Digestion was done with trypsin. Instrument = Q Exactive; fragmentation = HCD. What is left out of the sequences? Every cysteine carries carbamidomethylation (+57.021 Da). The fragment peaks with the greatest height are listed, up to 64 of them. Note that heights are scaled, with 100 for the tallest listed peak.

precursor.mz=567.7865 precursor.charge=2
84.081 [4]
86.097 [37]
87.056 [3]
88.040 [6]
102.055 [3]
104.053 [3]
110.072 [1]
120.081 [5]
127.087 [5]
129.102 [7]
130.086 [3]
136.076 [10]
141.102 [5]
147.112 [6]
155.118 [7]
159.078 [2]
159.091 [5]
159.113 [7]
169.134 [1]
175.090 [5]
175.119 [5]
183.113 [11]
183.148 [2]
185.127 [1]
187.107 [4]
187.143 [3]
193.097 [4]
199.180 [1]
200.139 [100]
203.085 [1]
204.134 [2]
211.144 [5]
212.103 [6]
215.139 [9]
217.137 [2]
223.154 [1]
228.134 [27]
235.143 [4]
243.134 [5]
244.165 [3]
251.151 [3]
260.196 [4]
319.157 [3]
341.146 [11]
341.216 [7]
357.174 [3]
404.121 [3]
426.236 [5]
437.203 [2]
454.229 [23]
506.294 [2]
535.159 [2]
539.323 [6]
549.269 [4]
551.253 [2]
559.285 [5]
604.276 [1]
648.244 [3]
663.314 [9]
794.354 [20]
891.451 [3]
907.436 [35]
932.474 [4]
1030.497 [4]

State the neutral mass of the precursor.
1133.558 Da. Working: subtract the proton mass 1.00728 from the m/z, then multiply by 2.

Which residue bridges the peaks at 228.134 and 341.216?
Observed difference: 113.082. Matching residue: leucine or isoleucine (L/I). Residue mass: 113.084.

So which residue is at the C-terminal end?
It is lysine (K).

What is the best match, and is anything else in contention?
NILMNCELK (99%)

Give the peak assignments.
200.139 [a2+]; 86.097 [Imm-L/I]; 907.436 [y7+]; 228.134 [b2+]; 794.354 [y6+]; 215.139 [internal-EL-CO]; 663.314 [y5+]; 129.102 [y1-H2O+]; 341.216 [b3+]; 147.112 [y1+]; 243.134 [internal-EL]; 549.269 [y4+]; 260.196 [y2+]; 84.081 [Imm-K-NH3]; 104.053 [Imm-M]; 87.056 [a1+]; 404.121 [internal-NCE]; 102.055 [Imm-E]; 130.086 [y1-NH3+]; 535.159 [internal-MNCE]

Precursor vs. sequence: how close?
Calculation gives m/z 567.7859, hence an error of +1.0 ppm.

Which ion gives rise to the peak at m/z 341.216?
The identity of the m/z 341.216 peak is b3+: the first 3 residues (NIL), charge 1+.

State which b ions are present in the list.
b2 and b3.

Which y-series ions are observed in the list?
y1, y2, y4, y5, y6 and y7.